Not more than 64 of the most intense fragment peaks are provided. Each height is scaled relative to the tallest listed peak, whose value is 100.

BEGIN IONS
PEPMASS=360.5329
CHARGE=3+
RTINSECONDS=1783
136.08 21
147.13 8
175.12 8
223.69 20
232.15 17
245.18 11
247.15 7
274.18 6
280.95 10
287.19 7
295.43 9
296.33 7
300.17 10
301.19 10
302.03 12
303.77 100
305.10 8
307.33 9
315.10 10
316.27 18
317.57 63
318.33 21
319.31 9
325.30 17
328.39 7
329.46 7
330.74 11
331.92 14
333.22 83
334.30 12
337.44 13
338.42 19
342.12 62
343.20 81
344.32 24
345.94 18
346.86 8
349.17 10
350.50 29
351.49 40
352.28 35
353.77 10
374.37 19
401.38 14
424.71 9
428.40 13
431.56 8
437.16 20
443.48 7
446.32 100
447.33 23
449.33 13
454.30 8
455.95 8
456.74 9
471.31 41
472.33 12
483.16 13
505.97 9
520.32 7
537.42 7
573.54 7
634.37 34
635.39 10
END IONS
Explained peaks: 136.08 immonium Y, 175.12 y1, 223.69 y4++, 232.15 y2, 305.10 y5++, 317.57 b5++, 333.22 y3, 374.37 b6++, 424.71 b7++, 446.32 y4, 447.33 y4 isotope, 454.30 b4-NH3, 471.31 b4, 472.33 b4 isotope, 634.37 b5, 635.39 b5 isotope
Peptide: DKNIYITGR (99%)
Elemental formula: C47H78N14O15; Monoisotopic mass: 1078.5771 Da; Precursor mass error: -0.2 ppm; Matched intensity: 37%; Cleavages seen: 5 of 8; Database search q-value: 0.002; Measured neutral mass: 1078.577 Da

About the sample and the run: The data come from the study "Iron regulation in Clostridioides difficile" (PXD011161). Sampled organism(s): Clostridioides difficile 050-P50-2011. Conditions of this sample: material: cells (cytoplasmic proteome); genotype: wild type; treatment: high iron; dose: 15 µM iron; time: exponential growth phase; medium: Clostridium difficile minimal medium (CDMM). For digestion, trypsin was used. The mass spectrometer used was LTQ Orbitrap Elite, with CID as the fragmentation method. Fragment tolerance: 0.5 m/z.